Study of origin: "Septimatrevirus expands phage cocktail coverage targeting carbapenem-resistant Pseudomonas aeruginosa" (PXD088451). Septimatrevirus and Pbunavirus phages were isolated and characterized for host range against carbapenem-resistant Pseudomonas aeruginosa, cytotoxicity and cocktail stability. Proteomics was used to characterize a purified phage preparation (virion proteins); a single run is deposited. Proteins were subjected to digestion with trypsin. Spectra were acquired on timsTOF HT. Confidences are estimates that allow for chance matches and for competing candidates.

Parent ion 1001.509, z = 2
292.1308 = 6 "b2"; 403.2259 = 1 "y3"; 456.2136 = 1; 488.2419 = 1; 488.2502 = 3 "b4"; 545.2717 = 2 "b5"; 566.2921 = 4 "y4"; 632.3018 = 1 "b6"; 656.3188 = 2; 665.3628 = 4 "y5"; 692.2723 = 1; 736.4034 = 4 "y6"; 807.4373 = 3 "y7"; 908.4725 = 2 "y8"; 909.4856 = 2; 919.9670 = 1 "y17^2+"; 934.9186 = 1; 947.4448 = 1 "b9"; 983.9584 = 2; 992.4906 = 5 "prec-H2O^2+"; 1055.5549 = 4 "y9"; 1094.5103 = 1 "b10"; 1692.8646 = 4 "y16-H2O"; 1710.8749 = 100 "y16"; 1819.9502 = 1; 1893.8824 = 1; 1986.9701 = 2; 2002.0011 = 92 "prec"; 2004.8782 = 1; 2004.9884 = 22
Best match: YQPVGSDSLFTAAVYDLR (0.99)
Share of listed intensity explained: 86% | Observed mass: 2001.003 Da